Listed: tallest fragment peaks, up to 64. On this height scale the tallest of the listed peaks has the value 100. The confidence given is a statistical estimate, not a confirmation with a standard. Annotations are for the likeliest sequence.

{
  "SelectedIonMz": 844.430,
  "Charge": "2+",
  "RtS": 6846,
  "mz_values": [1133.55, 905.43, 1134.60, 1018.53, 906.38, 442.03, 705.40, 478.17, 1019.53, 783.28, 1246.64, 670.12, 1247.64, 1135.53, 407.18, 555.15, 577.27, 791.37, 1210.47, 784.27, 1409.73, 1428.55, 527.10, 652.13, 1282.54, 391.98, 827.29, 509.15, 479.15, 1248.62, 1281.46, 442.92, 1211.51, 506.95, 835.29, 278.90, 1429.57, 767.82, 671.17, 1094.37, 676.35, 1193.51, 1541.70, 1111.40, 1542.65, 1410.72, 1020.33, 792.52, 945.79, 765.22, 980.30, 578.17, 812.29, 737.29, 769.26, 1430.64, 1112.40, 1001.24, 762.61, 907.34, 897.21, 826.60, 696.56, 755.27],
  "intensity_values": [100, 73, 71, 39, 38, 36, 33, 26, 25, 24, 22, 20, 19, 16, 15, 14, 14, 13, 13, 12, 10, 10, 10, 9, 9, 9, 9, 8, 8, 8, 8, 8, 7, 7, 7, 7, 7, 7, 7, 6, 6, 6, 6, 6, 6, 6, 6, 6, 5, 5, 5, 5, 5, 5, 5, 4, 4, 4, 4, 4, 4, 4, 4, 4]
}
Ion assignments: {"y3": 407.18, "y4": 478.17, "y5": 577.27, "y6": 676.35, "y7": 791.37, "y8": 905.43, "y9": 1018.53, "y10": 1133.55, "y11": 1246.64, "y12": 1409.73, "y12²⁺": 705.40, "b2": 278.90, "b3": 442.03, "b4": 555.15, "b5": 670.12, "b6": 783.28, "b7": 897.21, "b9": 1111.40, "b10": 1210.47, "b11": 1281.46, "b12": 1428.55, "b13": 1541.70, "b5-H2O": 652.13, "b6-H2O": 765.22, "b9-NH3": 1094.37, "b10-NH3": 1193.51, "a4": 527.10, "a6": 755.27, "b3 isotope": 442.92, "y4 isotope": 479.15, "y5 isotope": 578.17, "b5 isotope": 671.17, "b6 isotope": 784.27, "y7 isotope": 792.52, "y8 isotope": 906.38, "y9 isotope": 1019.53, "b9 isotope": 1112.40, "y10 isotope": 1134.60, "b10 isotope": 1211.51, "y11 isotope": 1247.64, "b12 isotope": 1429.57, "b13 isotope": 1542.65}
Peptide call: YDYLDINDVVAFLK 99%
Modifications: none; Intensity explained: 84%; Bonds covered: 12 of 13; Measured neutral mass: 1686.845 Da; Residues whose order the peaks leave open: Y1-D2

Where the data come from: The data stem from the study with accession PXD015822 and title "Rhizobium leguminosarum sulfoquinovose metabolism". The sample originates from Rhizobium cf. leguminosarum. Sample details: material: whole cell lysate; treatment: sulfoquinovose. The sample was digested using trypsin. The instrument in this experiment was LTQ Orbitrap Elite; ions were fragmented by CID. Fragment tolerance: 0.5 m/z.